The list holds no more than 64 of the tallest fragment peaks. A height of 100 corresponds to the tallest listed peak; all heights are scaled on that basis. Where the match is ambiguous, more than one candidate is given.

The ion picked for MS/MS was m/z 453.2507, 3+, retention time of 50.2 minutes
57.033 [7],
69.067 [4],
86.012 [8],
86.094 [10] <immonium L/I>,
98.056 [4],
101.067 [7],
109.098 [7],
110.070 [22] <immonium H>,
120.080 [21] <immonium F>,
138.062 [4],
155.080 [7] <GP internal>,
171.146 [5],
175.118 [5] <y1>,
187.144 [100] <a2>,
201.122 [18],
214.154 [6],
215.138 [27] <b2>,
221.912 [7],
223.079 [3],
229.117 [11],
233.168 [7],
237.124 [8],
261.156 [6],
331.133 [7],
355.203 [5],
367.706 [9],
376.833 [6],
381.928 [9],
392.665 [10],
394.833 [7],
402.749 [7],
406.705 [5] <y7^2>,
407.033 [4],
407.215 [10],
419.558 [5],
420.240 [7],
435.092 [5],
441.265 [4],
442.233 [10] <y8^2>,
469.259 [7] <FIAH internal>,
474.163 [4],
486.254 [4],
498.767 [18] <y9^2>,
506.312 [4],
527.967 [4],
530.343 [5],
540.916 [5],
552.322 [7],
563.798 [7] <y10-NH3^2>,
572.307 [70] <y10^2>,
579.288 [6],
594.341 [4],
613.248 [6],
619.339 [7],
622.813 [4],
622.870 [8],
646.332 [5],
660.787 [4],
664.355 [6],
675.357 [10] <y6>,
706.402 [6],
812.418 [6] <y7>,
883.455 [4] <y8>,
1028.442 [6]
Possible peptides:
1. TIFIAHGPQFAR, 99%
Formula: C64H96N18O15
Theoretical neutral mass: 1356.7303 Da
Error: +0.0 ppm
Matched intensity: 52%
Bond coverage: 6 of 11
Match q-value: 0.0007
From protein: Ectonucleotide pyrophosphatase/phosphodiesterase family member 3 (L484_027266, W9QS48)
Order taken from the database: T1-I2, G7-A11

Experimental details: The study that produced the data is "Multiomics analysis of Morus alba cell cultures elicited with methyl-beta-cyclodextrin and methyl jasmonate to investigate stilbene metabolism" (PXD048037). The sample is from Morus alba. Conditions of this sample: material: suspension culture cells; extract: total protein, phenol extraction, tryptic digest; time: 24 h. The peptides result from digestion with trypsin. Setup: 6550 iFunnel Q-TOF LC/MS, CID.